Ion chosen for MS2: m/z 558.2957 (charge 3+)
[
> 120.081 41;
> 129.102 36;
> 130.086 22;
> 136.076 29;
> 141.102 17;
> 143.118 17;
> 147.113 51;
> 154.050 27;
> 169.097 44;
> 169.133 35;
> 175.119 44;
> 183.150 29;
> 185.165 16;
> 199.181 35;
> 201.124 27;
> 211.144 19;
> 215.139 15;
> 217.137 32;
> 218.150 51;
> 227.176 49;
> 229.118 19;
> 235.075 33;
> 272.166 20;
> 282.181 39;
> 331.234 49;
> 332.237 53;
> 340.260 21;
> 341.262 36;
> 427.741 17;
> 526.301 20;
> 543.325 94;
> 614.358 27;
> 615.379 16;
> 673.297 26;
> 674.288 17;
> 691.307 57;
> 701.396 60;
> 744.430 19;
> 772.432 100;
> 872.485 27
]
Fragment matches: y1 175.119, y5 543.325, y5++ 272.166, y6 614.358, y7 701.396, y8 772.432, b2 235.075, b7 691.307, y5-NH3 526.301, b7-H2O 673.297, b7-NH3 674.288, internal-PLA 282.181
Candidate peptides:
1. SM(+15.99)LGATNPLASAPGTIR - probable
Calculated monoisotopic mass: 1671.8614 Da | Precursor mass error: +2.3 ppm | Intensity explained: 39% | Bonds covered: 7 of 16 | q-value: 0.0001 | Source protein: Nucleoside diphosphate kinase (ndk-1, Q93576) | Measured neutral mass: 1671.865 Da

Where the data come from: Organisms in this study: Caenorhabditis elegans and Homo sapiens. The proteins underwent trypsin digestion. The peptide ions were fragmented by HCD; the mass spectrometer was Q Exactive HF.